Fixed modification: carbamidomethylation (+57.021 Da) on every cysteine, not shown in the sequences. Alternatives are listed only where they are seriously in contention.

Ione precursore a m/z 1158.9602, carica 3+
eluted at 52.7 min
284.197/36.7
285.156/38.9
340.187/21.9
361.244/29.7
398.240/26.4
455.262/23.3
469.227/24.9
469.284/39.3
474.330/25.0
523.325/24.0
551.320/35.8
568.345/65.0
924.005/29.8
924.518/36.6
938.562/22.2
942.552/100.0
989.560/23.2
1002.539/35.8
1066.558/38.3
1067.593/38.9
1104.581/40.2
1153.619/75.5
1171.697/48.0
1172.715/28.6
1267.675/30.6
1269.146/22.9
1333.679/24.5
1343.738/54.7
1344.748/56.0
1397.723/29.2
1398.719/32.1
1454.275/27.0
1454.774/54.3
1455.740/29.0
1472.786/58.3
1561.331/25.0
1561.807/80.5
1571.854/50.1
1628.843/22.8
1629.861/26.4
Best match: VAIANVLKEEGFIEDFKVEGDTKPELELTLK (99%)
PTMs: none
Theoretical neutral mass: 3473.8545 Da
Mass error: +1.2 ppm
Bonds covered: 15 of 30
Neutral mass: 3473.859 Da
Residues the ladder does not order: V1-I3, A4-N5, G11-D15, F16-K17, G20-D21, T22-K23, P24-E27, T29-K31
Ion assignments: 361.244 is y3 | 474.330 is y4 | 942.552 is y8 | 1171.697 is y10 | 1343.738 is y12 | 1472.786 is y13 | 1571.854 is y14 | 924.005 is y16^2+ | 1269.146 is y22^2+ | 1333.679 is y23^2+ | 1397.723 is y24^2+ | 1454.275 is y25^2+ | 284.197 is b3 | 469.284 is b5 | 568.345 is b6 | 938.562 is b9 | 1067.593 is b10 | 1628.843 is b15 | 1066.558 is b19^2+ | 1454.774 is y13-H2O | 1455.740 is y13-NH3 | 551.320 is b6-NH3 | 285.156 is ANV internal | 340.187 is PEL internal | 398.240 is IANV internal | 469.227 is PELE internal | 1344.748 is y12 isotope

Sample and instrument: Conditions of this sample: method: data-dependent acquisition. Digestion was done with trypsin. For these spectra the fragmentation method was HCD.